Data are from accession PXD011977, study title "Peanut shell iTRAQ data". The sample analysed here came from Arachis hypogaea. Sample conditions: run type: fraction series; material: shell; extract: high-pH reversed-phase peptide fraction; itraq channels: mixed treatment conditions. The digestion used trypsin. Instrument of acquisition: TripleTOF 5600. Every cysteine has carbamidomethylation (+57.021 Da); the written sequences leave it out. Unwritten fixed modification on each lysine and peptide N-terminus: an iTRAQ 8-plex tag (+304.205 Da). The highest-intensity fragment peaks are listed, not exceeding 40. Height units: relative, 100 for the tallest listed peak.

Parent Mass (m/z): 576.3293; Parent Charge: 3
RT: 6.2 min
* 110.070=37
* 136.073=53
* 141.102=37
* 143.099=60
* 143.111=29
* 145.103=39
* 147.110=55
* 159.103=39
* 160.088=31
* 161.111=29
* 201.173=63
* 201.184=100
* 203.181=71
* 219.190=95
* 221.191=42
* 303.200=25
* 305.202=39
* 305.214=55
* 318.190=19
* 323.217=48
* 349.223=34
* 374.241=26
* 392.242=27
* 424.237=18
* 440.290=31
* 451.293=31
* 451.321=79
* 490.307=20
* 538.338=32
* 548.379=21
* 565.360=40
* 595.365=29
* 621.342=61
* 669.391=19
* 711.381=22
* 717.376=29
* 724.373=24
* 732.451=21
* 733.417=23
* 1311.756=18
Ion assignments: 451.321 y1 +K, 732.451 y4 +PPS, 392.242 b1 +S, 724.373 b5, 305.214 intact tag
Candidate: SSGSTLSAPPSK
Reliability: fairly high
Monoisotopic mass: 1725.9722 Da | Precursor error: -3.6 ppm | Bonds covered: 4 of 11 | Protein match: TCP domain-containing protein (Ahy_B04g069250, A0A444ZC14) | Protein's organism: Arachis hypogaea | Residues whose order the peaks leave open: S2-T5, L6-A8, P9-S11